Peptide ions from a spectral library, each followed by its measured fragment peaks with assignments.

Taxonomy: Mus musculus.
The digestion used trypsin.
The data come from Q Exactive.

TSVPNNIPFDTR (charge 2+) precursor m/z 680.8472
276.167(6) [y2]
326.146(5) [internal PNN]
411.235(3)
439.230(5) [internal PNNI]
528.761(2) [y9-NH3(2+)]
537.273(12) [y9(2+)]
635.315(44) [y5]
656.005(3)
698.685(4)
699.018(5)
699.353(3)
748.398(6) [y6]
753.375(2)
772.046(5)
772.380(8)
772.714(6)
795.725(3)
796.062(4)
796.395(3)
798.380(4)
831.383(6)
848.406(2)
862.443(14) [y7]
903.441(2)
918.976(2)
959.471(4)
976.485(16) [y8]
987.452(5)
1027.501(3)
1030.518(2)
1047.528(5)
1056.518(5) [y9-NH3]
1073.538(100) [y9]
1098.537(3)
1101.551(3)
1172.606(3) [y10]
1193.584(3)
1227.579(3)
1284.613(4)
1355.648(3)
Est. probability: 0.99

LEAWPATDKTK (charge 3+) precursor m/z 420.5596
120.081(7)
129.102(5) [y1-H2O]
136.076(4)
159.092(12) [Imm-W]
187.087(6)
215.139(10) [a2]
230.129(5) [internal AW-CO]
243.134(7) [b2]
244.166(9)
248.160(3) [y2]
258.124(4) [internal AW]
283.144(7)
285.158(4)
288.203(5)
314.172(5) [b3]
371.707(4) [y7-H2O(2+)]
376.256(7) [y3]
380.713(18) [y7(2+)]
385.173(6) [internal PATD]
417.247(3)
428.213(4)
443.262(8)
472.255(4)
491.281(6) [y4]
513.266(11) [internal PATDK]
514.256(3)
531.289(32)
542.332(9)
547.282(3)
578.289(4)
592.331(23) [y5]
596.303(4)
613.362(13)
614.302(5)
645.351(6) [y6-H2O]
646.853(3)
663.368(24) [y6]
694.351(41)
742.411(21) [y7-H2O]
760.420(100) [y7]
Est. probability: 0.99